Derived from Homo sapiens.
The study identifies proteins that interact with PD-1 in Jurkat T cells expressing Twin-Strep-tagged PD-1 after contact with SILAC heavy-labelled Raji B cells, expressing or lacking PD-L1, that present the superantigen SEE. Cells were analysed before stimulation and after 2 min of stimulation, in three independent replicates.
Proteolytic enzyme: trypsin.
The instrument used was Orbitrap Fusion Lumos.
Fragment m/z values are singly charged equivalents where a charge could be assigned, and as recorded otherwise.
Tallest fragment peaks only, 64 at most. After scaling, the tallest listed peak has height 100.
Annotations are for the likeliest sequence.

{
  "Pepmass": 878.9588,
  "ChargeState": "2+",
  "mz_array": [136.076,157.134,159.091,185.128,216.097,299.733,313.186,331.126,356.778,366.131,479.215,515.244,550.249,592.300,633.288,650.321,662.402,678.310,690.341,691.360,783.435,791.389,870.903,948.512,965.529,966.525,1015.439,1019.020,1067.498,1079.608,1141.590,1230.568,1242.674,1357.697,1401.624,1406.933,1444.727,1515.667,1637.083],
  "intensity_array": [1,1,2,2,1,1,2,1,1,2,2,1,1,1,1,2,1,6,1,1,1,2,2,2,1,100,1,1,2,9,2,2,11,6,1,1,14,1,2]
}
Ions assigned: 136.076 = imm Y; 157.134 = a2; 185.128 = b2; 216.097 = QS internal; 313.186 = b3; 331.126 = QSD internal; 366.131 = SDY internal; 479.215 = SDYI internal; 515.244 = b5; 650.321 = a6; 678.310 = b6; 791.389 = b7; 948.512 = y8-H2O; 966.525 = y8; 1079.608 = y9; 1242.674 = y10; 1357.697 = y11; 1444.727 = y12
Matches:
1. IAQSDYIPTQQDVLR(+10.01), 90%
Calculated monoisotopic mass: 1755.9031 Da
Error: -0.0 ppm
Share of listed intensity explained: 85%
Bonds covered: 6 of 14
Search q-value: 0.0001
Protein: Guanine nucleotide-binding protein G(i) subunit alpha-2 (GNAI2, P04899)
Position in protein: 163-177
Precursor neutral mass: 1755.903 Da